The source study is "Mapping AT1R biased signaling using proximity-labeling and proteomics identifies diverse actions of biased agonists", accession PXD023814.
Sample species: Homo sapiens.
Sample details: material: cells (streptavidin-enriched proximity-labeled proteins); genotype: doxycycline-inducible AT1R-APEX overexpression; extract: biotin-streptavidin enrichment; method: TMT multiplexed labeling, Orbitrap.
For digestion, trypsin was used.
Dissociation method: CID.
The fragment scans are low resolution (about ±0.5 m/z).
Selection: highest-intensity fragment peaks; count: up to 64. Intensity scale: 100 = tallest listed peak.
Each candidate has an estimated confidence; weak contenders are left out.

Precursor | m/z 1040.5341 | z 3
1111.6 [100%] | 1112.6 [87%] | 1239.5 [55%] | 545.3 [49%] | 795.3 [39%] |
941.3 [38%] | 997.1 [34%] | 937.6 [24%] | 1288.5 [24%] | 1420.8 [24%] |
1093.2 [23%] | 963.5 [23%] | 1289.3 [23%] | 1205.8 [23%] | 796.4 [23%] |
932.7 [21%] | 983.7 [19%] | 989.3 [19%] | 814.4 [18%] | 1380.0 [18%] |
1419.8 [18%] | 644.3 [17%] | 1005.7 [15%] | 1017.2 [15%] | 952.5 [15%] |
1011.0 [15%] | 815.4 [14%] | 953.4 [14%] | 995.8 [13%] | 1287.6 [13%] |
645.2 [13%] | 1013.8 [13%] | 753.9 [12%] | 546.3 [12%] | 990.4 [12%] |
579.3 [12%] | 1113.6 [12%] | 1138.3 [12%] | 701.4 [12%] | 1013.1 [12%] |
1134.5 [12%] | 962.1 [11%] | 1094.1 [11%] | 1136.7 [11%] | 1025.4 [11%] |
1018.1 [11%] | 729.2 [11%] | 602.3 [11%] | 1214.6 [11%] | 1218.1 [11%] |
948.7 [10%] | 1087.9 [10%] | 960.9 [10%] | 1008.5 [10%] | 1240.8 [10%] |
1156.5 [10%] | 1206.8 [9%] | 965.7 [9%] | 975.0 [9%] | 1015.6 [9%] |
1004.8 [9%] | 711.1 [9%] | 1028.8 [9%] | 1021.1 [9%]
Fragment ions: [(545.3, "y5+"), (644.3, "y6+ +V"), (814.4, "y8+ +GL"), (1111.6, "y11+ +PSL"), (1239.5, "y12+ +Q"), (579.3, "b3+ +[+229.1629]-SYV"), (795.3, "b5+ +SE"), (1134.5, "b8+ +PEL"), (1419.8, "b11+ +ATL"), (941.3, "b16++"), (1420.8, "b26-H2O++"), (546.3, "y5+ isotope"), (1112.6, "y11+ isotope")]
First choice: [+229.1629]-SYVSEPELATLSGDMAQPSLGLVGPESR
P(correct): 0.90
Close rivals: nothing close
Modifications: a TMT 6/10/11-plex tag on the N-terminus
Explained intensity: 40%
Backbone bonds with an ion: 9 of 27
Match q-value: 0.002
Protein's organism: Homo sapiens
Neutral mass: 3118.580 Da